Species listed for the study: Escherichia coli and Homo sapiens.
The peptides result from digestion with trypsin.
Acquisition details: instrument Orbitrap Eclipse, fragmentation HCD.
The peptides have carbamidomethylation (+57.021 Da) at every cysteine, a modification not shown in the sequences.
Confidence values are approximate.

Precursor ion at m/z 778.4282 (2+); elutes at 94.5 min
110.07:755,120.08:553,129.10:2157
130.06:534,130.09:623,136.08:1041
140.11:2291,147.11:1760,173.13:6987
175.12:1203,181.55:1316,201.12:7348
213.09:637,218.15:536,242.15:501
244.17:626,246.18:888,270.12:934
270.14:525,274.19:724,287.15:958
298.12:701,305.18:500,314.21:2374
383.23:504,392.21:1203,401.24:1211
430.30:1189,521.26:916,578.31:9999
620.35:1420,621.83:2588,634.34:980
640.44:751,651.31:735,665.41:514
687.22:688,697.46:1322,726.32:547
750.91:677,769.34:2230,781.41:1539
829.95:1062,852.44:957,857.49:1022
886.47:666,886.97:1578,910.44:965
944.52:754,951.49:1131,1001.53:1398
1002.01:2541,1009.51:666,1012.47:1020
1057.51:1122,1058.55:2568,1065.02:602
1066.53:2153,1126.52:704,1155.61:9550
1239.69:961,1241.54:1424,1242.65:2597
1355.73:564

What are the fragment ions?
y1 +K (147.11); y2 +V (246.18); y3 +K[Propionyl] (430.30); y5 +PI (640.44); y6 +G (697.46); y7 +C (857.49); y8 +S (944.52); y11 +PGG (1155.61); y11^2 (578.31); y12 +S (1242.65); y12^2 (621.83); y13 +L (1355.73); b2 +SI (201.12); b3 +L (314.21); b4 +S (401.24); y1-18 (129.10); y1-17 (130.09); b4-18 (383.23); a2 (173.13)

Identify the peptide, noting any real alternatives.
SILSPGGSCGPIK[Propionyl]VK, very likely, 90%

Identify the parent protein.
General transcription factor II-I (GTF2I, P78347, Homo sapiens), residues 207 to 221.

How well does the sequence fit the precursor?
The calculated m/z is 778.4293, so the error is -1.4 ppm.